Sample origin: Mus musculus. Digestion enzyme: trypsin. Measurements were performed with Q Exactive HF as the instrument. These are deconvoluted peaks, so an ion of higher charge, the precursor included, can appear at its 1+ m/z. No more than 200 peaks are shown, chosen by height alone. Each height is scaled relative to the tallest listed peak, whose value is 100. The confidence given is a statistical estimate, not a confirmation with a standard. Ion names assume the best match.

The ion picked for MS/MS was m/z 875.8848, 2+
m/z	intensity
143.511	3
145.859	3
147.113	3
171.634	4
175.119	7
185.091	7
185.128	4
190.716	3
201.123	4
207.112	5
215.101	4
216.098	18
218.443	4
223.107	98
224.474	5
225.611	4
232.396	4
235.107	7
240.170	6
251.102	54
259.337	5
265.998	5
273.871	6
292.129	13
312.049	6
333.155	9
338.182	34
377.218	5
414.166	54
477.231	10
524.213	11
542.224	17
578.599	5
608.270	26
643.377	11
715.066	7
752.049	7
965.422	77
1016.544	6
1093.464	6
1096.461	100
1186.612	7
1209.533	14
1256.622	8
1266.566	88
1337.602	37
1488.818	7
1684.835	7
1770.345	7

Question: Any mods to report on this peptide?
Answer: The answer is no.

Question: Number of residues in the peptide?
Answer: A total of 15 residues.

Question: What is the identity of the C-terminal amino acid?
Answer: Lysine, symbol K.

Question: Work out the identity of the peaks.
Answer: y1 (147.113), y4 (477.231), y5 (608.270), y8 (965.422), y9 (1096.461), y11 (1266.566), y12 (1337.602), b2 (251.102), b3 (414.166), b5 (542.224), b5-H2O (524.213), a2 (223.107), YA-CO internal (207.112), YA internal (235.107), YAG internal (292.129)

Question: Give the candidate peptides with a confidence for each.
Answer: {"SYYAGIMEDIMNSEK": "very high"}